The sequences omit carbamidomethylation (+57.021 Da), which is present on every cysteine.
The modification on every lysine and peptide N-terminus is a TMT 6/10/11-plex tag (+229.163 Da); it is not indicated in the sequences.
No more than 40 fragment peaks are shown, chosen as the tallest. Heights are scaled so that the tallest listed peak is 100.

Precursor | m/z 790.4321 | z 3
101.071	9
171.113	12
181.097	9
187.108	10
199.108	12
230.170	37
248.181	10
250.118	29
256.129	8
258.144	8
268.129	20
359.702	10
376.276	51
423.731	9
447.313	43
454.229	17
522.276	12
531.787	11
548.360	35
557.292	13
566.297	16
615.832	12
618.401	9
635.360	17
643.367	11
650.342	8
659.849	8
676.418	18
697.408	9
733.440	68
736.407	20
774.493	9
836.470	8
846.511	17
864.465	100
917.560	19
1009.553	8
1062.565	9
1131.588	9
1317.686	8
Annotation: y1 = 376.276, cleaved tag = 230.170, y5 = 774.493, immonium Q = 101.071, b5 = 697.408, y3 = 618.401, b8 = 1009.553
Shortlist:
#1 LPEAGPQSPCSLEGVEIK	70%
Observed mass: 2368.274 Da

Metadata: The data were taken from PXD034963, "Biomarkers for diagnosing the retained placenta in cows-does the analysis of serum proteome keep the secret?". The material is from Bos taurus. The protease here was trypsin. The data come from Q Exactive.